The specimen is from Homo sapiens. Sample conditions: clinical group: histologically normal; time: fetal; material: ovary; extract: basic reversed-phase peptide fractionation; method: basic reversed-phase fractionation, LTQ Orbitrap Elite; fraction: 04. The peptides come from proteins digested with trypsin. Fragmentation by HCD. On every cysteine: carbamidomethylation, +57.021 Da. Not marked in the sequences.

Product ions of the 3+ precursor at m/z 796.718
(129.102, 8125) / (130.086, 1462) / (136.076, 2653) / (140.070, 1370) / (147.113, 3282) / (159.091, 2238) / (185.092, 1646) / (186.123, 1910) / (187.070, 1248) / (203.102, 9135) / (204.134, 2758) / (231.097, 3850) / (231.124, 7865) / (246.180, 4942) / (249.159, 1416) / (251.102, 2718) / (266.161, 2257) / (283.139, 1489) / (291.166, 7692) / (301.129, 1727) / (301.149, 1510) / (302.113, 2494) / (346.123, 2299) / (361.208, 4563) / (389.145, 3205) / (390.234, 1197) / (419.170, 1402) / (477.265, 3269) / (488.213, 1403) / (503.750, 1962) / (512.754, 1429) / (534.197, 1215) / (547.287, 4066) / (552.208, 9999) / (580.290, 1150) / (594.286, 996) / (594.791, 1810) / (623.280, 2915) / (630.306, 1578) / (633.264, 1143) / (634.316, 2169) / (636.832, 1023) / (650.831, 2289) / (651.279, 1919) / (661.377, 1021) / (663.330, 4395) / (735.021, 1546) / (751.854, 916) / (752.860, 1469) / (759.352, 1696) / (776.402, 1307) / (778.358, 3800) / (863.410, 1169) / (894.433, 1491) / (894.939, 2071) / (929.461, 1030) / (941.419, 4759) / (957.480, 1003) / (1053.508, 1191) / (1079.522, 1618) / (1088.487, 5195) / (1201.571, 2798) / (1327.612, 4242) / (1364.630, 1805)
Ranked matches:
1. TEDGKVEKHYLFYDGESVSGK 99%
PTMs: none | Formula: C106H158N26O37 | Calculated monoisotopic mass: 2387.1281 Da | Cleavages seen: 16 of 20 | Protein: Vacuolar protein sorting-associated protein 26A (VPS26A, O75436) | Taxon: Homo sapiens | Observed mass: 2387.132 Da
Fragment annotation: 129.10 y1-H2O, 130.09 y1-NH3, 136.08 imm. Y, 147.11 y1, 186.12 y2-H2O, 187.07 internal GE, 203.10 a2, 204.13 y2, 231.10 b2, 266.16 internal KH, 291.17 y3, 301.13 internal HY, 301.15 internal DGK, 346.12 b3, 390.23 y4, 477.27 y5, 503.75 b9-H2O++, 512.75 b9++, 594.29 b10++, 630.31 b6, 650.83 b11++, 663.33 y7, 759.35 b7, 778.36 y8, 863.41 b14++, 929.46 y16++, 941.42 y9, 1079.52 y19++, 1088.49 y10, 1201.57 y11, 1364.63 y12